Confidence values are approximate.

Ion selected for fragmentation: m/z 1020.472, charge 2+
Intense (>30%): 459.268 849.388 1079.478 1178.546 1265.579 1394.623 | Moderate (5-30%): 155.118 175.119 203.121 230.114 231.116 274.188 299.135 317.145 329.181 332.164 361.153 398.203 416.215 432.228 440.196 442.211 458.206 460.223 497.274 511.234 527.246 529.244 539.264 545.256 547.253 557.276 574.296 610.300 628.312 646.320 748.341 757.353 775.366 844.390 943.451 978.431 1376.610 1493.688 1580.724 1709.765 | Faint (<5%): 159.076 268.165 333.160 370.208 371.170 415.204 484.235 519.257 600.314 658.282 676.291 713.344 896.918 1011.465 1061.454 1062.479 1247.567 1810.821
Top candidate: VMTGASVESVTETC[Propionamide]DGQVR
Match probability: 0.90
Modified residues: propionamide on C14; Chemical formula: C81H138N24O33S2; Calculated monoisotopic mass: 2038.9300 Da; Protein: Dihydrolipoyl dehydrogenase (Amuc_1689, B2UM63); Protein positions: 230-248; Species: Akkermansia muciniphila; Order taken from the database: V1-M2, G4-A5, G16-Q17
Peak assignments:
ion	m/z
int(TG)	159.076
y1	175.119
a2	203.121
int(TGA)	230.114
b2	231.116
y2	274.188
int(TGAS)	317.145
b3	332.164
int(MTGA)	361.153
a5	432.228
b5-18	442.211
y4	459.268
b5	460.223
a6	519.257
b6-18	529.244
b6	547.253
y5	574.296
b7-18	628.312
b7	646.320
y6	748.341
b8-18	757.353
b8	775.366
b9-18	844.390
y7	849.388
b10-18	943.451
y8	978.431
prec-18^2+	1011.465
y9	1079.478
y10	1178.546
y11-18	1247.567
y11	1265.579
y12-18	1376.610
y12	1394.623
y13	1493.688
y14	1580.724

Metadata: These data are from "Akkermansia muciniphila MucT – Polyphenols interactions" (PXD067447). This sample is of Akkermansia muciniphila ATCC BAA-835 origin. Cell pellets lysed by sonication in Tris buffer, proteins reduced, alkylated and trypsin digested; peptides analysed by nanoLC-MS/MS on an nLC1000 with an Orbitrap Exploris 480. Proteins were digested with trypsin. These are HCD spectra acquired on Orbitrap Exploris 480.